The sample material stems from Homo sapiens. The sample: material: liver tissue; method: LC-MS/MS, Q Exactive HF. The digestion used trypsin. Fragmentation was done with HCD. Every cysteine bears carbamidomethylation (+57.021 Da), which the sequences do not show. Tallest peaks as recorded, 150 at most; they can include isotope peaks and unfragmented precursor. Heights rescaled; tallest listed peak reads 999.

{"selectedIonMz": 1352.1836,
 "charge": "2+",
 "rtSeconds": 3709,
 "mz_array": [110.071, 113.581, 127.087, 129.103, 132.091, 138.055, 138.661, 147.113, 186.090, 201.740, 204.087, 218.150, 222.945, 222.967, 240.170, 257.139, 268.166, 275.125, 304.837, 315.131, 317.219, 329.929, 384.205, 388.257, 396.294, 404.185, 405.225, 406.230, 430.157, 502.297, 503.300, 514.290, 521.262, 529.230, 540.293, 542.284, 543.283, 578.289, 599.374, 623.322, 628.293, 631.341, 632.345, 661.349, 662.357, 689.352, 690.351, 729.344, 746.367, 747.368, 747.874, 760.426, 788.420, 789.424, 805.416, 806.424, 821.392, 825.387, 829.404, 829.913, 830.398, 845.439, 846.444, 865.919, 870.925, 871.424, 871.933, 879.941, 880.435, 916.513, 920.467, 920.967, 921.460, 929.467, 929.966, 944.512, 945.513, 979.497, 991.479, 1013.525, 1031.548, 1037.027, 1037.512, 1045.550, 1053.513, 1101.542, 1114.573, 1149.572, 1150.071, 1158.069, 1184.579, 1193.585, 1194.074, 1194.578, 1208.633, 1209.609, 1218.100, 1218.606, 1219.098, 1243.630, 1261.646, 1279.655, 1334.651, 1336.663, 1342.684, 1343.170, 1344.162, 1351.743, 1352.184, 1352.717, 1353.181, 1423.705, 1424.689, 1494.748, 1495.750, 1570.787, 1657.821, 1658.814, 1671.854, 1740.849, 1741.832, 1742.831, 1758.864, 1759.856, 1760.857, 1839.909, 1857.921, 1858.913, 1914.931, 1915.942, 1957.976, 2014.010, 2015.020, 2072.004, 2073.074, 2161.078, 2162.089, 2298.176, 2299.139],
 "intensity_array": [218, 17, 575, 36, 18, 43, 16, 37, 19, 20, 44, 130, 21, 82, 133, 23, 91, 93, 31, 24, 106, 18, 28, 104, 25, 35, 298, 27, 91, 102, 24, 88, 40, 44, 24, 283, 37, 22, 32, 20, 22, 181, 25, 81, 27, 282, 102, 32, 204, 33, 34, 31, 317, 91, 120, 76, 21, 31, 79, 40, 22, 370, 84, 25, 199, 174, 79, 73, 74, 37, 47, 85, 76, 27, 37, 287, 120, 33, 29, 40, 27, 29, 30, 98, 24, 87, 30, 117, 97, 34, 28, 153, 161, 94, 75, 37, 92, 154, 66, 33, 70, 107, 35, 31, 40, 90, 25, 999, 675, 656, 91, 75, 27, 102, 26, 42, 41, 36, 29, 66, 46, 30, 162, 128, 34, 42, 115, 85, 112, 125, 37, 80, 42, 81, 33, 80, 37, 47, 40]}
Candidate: (ac)-PIHHFLGTSTFSQYTVVDENAVAK (confidence 0.90)
Chemical formula: C123H183N31O38
Calculated monoisotopic mass: 2702.3340 Da
Bond coverage: 16 of 23
Organism: Homo sapiens
Measured neutral mass: 2702.353 Da
Order taken from the database: P1-T8
Fragment annotation: imm H 110.071; y1-H2O+ 129.103; y1+ 147.113; y2+ 218.150; ENA internal 315.131; y3+ 317.219; y4+ 388.257; DENA internal 430.157; y5+ 502.297; y5+ isotope 503.300; y6+ 631.341; y6+ isotope 632.345; y7-NH3+ 729.344; y7+ 746.367; y7+ isotope 747.368; b14-NH3++ 821.392; y8+ 845.439; y8+ isotope 846.444; y16-H2O++ 870.925; y16-H2O++ isotope 871.424; y16-H2O++ 2nd isotope 871.933; y16++ 879.941; y16++ isotope 880.435; b16-H2O++ 920.967; b16++ 929.966; y9+ 944.512; y9+ isotope 945.513; b17++ 979.497; b18++ 1037.027; y10+ 1045.550; b19++ 1101.542; y11+ 1208.633; b22++ 1243.630; y12+ 1336.663; p-H2O++ 1343.170; p++ 1352.184; y13+ 1423.705; y14+ 1570.787; y15+ 1671.854; y16-H2O+ 1740.849; y16+ 1758.864; y16+ isotope 1759.856; y16+ 2nd isotope 1760.857; b17+ 1957.976